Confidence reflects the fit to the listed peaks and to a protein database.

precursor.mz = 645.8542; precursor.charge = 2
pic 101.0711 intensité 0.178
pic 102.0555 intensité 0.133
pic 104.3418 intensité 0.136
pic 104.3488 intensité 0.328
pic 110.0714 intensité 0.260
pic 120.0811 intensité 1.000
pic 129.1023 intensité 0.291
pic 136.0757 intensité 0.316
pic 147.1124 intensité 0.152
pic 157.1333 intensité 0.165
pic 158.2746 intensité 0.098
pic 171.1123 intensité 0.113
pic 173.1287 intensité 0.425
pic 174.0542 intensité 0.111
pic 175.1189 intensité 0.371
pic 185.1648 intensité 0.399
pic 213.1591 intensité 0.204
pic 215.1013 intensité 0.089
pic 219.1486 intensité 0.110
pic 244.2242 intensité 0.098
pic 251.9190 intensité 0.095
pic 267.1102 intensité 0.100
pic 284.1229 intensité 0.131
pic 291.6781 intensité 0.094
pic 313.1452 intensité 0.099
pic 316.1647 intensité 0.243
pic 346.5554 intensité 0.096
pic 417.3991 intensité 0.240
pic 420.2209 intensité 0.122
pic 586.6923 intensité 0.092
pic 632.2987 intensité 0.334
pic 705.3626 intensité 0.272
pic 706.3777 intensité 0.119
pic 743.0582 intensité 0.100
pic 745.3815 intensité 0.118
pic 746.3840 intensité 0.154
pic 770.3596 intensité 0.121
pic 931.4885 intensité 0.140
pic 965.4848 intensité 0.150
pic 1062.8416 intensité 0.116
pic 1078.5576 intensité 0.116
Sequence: IVFSVIPDSASR
Match confidence: firm, 99%
Mods: none
Molecular formula: C58H95N15O18
Calculated monoisotopic mass: 1289.6980 Da
Error: -3.2 ppm
Explained intensity: 38%
Backbone bonds with an ion: 6 of 11
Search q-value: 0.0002
Species: Bordetella bronchiseptica
Observed mass: 1289.694 Da
Fragment ions:
175.12 → y1
420.22 → y4
632.30 → y6
745.38 → y7
931.49 → y9
1078.56 → y10
213.16 → b2
316.16 → y3-NH3
185.16 → a2
120.08 → imm F

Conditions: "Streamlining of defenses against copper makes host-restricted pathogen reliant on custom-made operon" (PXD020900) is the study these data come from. Species: Bordetella bronchiseptica. Sample details: material: cells; medium: Stainer-Scholte medium. The sample was digested using trypsin. The experiment used Q Exactive as its mass spectrometer.